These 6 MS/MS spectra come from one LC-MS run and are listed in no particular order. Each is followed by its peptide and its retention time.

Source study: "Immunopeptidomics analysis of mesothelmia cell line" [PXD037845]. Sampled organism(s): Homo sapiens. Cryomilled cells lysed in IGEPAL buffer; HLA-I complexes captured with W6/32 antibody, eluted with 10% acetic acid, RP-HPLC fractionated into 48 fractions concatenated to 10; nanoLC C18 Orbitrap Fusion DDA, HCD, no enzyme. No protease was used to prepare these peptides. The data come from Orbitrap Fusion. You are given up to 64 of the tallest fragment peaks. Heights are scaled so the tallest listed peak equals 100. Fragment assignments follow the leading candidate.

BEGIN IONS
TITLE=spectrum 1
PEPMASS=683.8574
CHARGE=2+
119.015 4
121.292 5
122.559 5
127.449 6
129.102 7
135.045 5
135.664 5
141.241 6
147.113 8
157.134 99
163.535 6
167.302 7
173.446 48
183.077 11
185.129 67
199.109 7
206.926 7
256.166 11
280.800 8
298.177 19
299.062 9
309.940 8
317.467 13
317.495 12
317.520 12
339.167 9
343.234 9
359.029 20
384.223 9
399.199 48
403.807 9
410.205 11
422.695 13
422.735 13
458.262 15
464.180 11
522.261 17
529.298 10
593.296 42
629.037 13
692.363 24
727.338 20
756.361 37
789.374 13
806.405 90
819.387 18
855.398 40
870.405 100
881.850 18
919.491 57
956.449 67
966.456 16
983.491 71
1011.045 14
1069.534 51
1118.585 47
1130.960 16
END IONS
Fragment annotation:
y1: 147.113
y4: 522.261
y5: 593.296
y6: 756.361
y7: 870.405
y8: 983.491
b2: 185.129
b3: 256.166
b4: 384.223
y1-H2O: 129.102
y3-CH4SO: 343.234
y4-CH4SO: 458.262
y5-CH4SO: 529.298
y6-CH4SO: 692.363
y7-CH4SO: 806.405
y8-CH4SO: 919.491
y8-NH3: 966.456
y10-CH4SO: 1118.585
a2: 157.134
internal NYAD: 464.180
Rank 1: AIAQLNYADM(+15.99)LK
Confidence in the match: 99%
Close rivals: n/a
RT (min): 54.1

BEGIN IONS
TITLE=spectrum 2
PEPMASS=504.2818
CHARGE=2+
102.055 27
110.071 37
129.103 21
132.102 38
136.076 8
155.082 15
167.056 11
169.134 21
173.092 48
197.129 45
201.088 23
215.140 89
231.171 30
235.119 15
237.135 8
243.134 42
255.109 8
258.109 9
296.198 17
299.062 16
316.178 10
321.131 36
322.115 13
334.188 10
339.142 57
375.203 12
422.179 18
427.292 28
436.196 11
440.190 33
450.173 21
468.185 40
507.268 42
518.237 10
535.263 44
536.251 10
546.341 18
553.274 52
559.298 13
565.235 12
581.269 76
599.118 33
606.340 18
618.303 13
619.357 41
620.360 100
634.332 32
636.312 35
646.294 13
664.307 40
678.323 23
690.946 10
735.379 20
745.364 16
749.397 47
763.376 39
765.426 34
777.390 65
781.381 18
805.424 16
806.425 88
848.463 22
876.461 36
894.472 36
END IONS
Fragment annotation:
y1: 132.102
y2: 231.171
y4: 427.292
y7: 765.426
y8: 894.472
b2: 243.134
b5: 581.269
b6: 678.323
b7: 777.390
b8: 876.461
a2: 215.140
a5: 553.274
a7: 749.397
a8: 848.463
internal PVV: 296.198
internal SNH-H2O: 321.131
internal HPV: 334.188
internal SNH: 339.142
internal SNHP: 436.196
internal ESNH: 468.185
Imm-E: 102.055
Imm-H: 110.071
Rank 1: IESNHPVVI
Confidence in the match: 99%
Close rivals: n/a
RT (min): 36.8

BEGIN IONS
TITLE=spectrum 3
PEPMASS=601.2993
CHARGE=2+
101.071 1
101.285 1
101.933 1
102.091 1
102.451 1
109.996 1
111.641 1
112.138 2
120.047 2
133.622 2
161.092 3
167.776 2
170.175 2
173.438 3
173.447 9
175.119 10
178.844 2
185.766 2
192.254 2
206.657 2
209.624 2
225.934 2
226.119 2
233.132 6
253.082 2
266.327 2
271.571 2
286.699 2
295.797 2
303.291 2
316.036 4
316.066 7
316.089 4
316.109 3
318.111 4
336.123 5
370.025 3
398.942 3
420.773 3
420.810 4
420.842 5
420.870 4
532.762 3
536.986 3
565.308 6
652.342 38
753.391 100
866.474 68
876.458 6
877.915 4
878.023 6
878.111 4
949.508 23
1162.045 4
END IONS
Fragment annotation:
y1: 175.119
y4: 565.308
y5: 652.342
y6: 753.391
y7: 866.474
b3: 336.123
y8-CH4SO: 949.508
b3-H2O: 318.111
a2: 161.092
Imm-Q: 101.071
Rank 1: STM(+15.99)LTSQYVR
Confidence in the match: 99%
Close rivals: n/a
RT (min): 32.9

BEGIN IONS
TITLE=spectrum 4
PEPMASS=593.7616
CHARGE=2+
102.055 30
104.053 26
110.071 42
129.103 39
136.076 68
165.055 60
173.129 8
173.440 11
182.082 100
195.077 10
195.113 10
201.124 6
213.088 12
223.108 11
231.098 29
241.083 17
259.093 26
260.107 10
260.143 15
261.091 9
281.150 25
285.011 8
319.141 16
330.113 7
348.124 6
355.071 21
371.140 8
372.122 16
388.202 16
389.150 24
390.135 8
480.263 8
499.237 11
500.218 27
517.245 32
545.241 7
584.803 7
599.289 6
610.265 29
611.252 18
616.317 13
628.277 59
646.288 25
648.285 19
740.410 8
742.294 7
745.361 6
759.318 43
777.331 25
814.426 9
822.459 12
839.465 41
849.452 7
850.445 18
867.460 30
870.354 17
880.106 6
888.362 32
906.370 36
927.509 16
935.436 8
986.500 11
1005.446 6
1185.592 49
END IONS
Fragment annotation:
y1: 182.082
y2: 281.150
b2: 259.093
b3: 390.135
b5: 646.288
b6: 777.331
b7: 906.370
b8: 1005.446
b2-H2O: 241.083
b3-H2O: 372.122
b4-H2O: 500.218
b5-H2O: 628.277
b6-H2O: 759.318
b7-H2O: 888.362
a1: 102.055
a2: 231.098
internal QM: 260.107
internal MK: 260.143
internal EM: 261.091
internal QME-H2O: 371.140
internal MKQ: 388.202
internal QME: 389.150
internal EMKQ: 517.245
Imm-M: 104.053
Imm-Y: 136.076
Rank 1: EEMKQMEVY
Confidence in the match: 99%
Close rivals: n/a
RT (min): 42.0

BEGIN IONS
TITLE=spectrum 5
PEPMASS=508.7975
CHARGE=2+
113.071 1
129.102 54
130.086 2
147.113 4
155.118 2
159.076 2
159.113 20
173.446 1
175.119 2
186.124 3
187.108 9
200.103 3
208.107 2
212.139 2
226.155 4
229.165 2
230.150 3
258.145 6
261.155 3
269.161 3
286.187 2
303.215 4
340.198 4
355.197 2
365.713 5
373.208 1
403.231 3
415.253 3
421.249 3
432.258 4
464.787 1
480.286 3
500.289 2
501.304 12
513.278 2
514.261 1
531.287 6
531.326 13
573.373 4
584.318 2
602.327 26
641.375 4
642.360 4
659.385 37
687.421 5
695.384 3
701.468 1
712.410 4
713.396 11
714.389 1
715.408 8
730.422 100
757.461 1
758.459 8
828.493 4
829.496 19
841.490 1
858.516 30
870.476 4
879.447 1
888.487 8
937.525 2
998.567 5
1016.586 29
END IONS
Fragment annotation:
y1: 147.113
y2: 303.215
y3: 432.258
y4: 531.326
y5: 659.385
y6: 730.422
y6++: 365.713
y7: 858.516
y8++: 480.286
b2: 159.076
b8: 870.476
y1-H2O: 129.102
y1-NH3: 130.086
y2-NH3: 286.187
y5-H2O: 641.375
y5-NH3: 642.360
y6-H2O: 712.410
y6-NH3: 713.396
y7-NH3: 841.490
y7-NH3++: 421.249
b3-H2O: 269.161
b4-H2O: 340.198
precursor-NH3++: 500.289
precursor: 1016.586
internal AQ: 200.103
internal TK-H2O: 212.139
internal TK: 230.150
internal QVER: 513.278
Rank 1: GTKAQVERK
Confidence in the match: 99%
Close rivals: n/a
Apparently also in the isolation window: SVAAGKPKEK (2+, m/z 507.80): b2 187.108, b3 258.145, y4 501.304, y7 757.461, y8 828.493
RT (min): 18.4

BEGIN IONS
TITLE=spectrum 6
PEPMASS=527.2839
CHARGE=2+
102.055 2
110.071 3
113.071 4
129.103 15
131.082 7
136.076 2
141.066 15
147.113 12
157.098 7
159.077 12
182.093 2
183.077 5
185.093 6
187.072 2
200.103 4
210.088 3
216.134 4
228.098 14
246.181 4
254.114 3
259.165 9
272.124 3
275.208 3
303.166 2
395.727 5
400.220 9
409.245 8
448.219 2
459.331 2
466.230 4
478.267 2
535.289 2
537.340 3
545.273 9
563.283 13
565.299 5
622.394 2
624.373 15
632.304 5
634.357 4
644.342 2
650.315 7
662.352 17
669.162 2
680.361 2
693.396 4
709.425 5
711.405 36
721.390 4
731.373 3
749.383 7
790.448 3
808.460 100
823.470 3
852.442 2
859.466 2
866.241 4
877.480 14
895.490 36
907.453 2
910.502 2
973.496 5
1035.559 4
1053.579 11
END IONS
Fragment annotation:
y1: 147.113
y2: 246.181
y3: 409.245
y4: 537.340
y5: 624.373
y6: 711.405
y7: 808.460
y8: 895.490
b2: 159.077
b9: 907.453
y1-H2O: 129.103
y6-H2O: 693.396
y7-H2O: 790.448
y7-H2O++: 395.727
y8-H2O: 877.480
b2-H2O: 141.066
b3-H2O: 228.098
a2: 131.082
internal SP-CO: 157.098
internal SP: 185.093
internal SK: 216.134
internal SPS-H2O: 254.114
internal SPS: 272.124
internal SSK: 303.166
internal PSSK: 400.220
internal SSKY: 466.230
internal SKYV: 478.267
internal PSSKY: 563.283
internal PSSKYV: 662.352
Imm-Y: 136.076
Rank 1: GTSPSSKYVK
Confidence in the match: 99%
Close rivals: n/a
Apparently also in the isolation window: GSSNSYAIKK (2+, m/z 527.78): y2 275.208, y4 459.331, y5 622.394, y6 709.425, y7 823.470, y8 910.502
RT (min): 19.7